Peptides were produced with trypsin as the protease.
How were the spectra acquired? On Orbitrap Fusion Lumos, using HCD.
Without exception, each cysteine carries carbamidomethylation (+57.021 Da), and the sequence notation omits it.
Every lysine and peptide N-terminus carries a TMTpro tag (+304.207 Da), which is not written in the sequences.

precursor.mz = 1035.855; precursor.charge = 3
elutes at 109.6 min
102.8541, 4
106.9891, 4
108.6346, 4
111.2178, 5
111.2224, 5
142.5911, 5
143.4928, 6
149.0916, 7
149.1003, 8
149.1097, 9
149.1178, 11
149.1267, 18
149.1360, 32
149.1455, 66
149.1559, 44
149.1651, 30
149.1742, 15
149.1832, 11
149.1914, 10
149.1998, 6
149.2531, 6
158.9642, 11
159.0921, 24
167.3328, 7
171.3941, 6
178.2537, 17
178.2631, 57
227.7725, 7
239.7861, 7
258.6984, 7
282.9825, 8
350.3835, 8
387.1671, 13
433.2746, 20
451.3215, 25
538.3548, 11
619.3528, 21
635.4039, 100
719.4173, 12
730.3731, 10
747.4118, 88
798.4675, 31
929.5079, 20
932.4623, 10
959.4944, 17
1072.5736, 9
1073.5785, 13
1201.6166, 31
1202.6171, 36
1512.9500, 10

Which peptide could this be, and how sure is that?
QWQPDIEWAEQFSGAVMYPSK (probable, 90%)

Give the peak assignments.
- 635.4039: y3
- 747.4118: b3
- 1202.6171: b7+i
- 798.4675: y4
- 1201.6166: b7
- 451.3215: y1
- 159.0921: imm(W)
- 619.3528: b2
- 929.5079: y5
- 433.2746: b1
- 959.4944: b5
- 387.1671: int EWA
- 719.4173: a3
- 538.3548: y2
- 1072.5736: b6

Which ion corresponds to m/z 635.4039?
m/z 635.4039 is labelled y3, which refers to the last 3 residues (PSK), charge 1+.

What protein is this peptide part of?
NADH dehydrogenase [ubiquinone] iron-sulfur protein 2, mitochondrial (Ndufs2, Q91WD5), residues 36 to 56.

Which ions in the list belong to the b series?
b1, b2, b3, b5, b6 and b7.

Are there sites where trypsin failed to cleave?
No.